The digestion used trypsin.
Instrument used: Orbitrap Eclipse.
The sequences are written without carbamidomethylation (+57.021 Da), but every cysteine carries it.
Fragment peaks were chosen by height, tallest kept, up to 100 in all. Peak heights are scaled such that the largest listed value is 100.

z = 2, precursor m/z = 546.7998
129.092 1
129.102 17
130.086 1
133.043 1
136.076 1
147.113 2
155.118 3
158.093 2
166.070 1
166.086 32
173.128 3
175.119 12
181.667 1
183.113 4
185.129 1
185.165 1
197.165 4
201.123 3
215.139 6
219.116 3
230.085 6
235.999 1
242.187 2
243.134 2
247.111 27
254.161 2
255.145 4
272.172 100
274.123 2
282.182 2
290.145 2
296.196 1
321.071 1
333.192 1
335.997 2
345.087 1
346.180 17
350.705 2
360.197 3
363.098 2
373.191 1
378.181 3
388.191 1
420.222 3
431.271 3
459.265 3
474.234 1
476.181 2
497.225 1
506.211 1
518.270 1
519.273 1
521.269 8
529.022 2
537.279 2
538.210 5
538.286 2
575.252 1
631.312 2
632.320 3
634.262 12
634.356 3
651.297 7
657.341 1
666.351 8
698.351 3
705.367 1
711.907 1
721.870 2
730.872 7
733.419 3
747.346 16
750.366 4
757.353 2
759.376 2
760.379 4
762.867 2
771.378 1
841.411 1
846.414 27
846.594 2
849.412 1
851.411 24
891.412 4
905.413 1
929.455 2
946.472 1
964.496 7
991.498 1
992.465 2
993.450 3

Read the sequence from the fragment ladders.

Precursor m/z 546.7998 at 2+ works out to 1091.585 Da neutral mass.

For the y series, read from the C-terminus and start from water plus a proton (19.018):
y1 147.113: +128.095 = K
y3 378.181: +231.068 = a gap that could be A + C(+57.02)
y4 538.210: +160.029 = C(+57.02)
y5 651.297: +113.087 = L/I
y6 750.366: +99.069 = V
y7 851.411: +101.045 = T
y8 964.496: +113.085 = L/I
Interval from the last y ion to the full peptide (MH+): 128.10 = K

These steps get as far as KLTVLC<231.068>K, leaving the gaps open. L = Leu or Ile.

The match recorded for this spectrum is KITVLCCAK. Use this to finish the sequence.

- C[+57.0215]A: calculated 231.068, observed 231.068
The peptide's calculated mass is 1091.583 Da.

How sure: 0.99
Annotation: {"851.411": "y7", "129.102": "y1-H2O", "964.496": "y8", "651.297": "y5", "538.210": "y4", "750.366": "y6", "378.181": "y3", "201.123": "y2-NH3", "538.286": "prec-NH3++", "147.113": "y1", "242.187": "b2", "929.455": "b8-NH3", "474.234": "y8-NH3++", "130.086": "y1-NH3", "133.043": "imm C(cam)"}
Probable co-eluting peptide: VM[+15.9949]VICSDPR, charge 2, m/z 546.76; its peaks: y1 175.119, b2 247.111, y2 272.172, b3 346.180, b4 459.265, y5 634.262, y6 747.346, y7 846.414, y8 993.450